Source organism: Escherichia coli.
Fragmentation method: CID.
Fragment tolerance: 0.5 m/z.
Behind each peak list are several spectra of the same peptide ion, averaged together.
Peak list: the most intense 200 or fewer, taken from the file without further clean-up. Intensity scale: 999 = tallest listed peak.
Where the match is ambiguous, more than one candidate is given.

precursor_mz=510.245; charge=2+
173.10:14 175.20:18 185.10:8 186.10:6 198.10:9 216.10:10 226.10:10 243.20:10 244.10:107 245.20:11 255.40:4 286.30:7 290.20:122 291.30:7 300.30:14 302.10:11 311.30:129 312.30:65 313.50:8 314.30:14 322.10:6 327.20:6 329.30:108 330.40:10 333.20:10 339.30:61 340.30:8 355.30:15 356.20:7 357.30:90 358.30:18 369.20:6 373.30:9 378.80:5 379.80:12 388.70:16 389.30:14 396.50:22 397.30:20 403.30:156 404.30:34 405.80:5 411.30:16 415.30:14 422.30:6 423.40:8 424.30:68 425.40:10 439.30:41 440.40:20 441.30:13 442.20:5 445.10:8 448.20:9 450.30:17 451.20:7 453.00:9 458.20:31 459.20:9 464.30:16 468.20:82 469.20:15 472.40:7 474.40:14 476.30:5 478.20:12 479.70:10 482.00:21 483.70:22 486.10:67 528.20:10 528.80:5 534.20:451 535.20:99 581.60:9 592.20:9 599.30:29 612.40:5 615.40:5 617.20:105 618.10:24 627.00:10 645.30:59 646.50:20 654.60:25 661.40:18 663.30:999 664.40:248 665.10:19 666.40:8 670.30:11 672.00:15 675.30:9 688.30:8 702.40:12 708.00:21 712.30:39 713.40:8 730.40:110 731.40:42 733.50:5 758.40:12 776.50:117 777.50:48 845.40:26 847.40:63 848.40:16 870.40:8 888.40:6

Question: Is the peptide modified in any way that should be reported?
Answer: None to report.

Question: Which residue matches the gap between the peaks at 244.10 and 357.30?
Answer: The two peaks differ by 113.20; this matches leucine or isoleucine (L/I), residue mass 113.08.

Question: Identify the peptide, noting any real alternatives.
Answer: GDALEMLDR [secure]

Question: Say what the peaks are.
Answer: 244.10 (b3) | 290.20 (y2) | 339.30 (b4-H2O) | 357.30 (b4) | 358.30 (b4 13C) | 403.30 (y3) | 404.30 (y3 13C) | 424.30 (y7^2+) | 458.20 (a5) | 468.20 (b5-H2O) | 469.20 (b5-H2O 13C) | 482.00 (y8^2+) | 486.10 (b5) | 534.20 (y4) | 535.20 (y4 13C) | 599.30 (b6-H2O) | 617.20 (b6) | 618.10 (b6 13C) | 645.30 (y5-H2O) | 663.30 (y5) | 664.40 (y5 13C) | 712.30 (b7-H2O) | 713.40 (b7-H2O 13C) | 730.40 (b7) | 731.40 (b7 13C) | 776.50 (y6) | 777.50 (y6 13C) | 845.40 (b8) | 847.40 (y7) | 848.40 (y7 13C)